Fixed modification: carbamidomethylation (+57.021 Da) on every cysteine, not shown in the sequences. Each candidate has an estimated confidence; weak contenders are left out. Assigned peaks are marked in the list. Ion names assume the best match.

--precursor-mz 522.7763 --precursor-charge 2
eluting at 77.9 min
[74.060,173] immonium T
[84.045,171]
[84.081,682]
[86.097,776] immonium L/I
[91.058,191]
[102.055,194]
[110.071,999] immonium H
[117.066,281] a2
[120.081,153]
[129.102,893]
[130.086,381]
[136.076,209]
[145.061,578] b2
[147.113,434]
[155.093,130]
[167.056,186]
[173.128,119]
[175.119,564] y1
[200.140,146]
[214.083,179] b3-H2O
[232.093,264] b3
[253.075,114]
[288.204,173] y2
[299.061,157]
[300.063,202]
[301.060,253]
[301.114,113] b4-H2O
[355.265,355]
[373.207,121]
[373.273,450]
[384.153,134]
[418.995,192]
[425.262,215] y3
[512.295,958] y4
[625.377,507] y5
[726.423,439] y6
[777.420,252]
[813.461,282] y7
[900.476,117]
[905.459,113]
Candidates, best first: {"SGSSTISHLR": "almost certain, 99%"}
Modified residues: none; Explained intensity: 51%; Backbone bonds with an ion: 8 of 9; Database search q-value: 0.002; Order not fixed by the main ion series: S1-G2

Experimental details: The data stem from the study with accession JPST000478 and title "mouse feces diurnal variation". The study examines diurnal variation of the mouse fecal metaproteome. Feces were collected at several time points of the day (T1–T3) on several days (D1–D3), apparently from several mice, and analysed by shotgun proteomics. The proteins were cleaved with trypsin. The mass spectrometer used for acquisition was Q Exactive.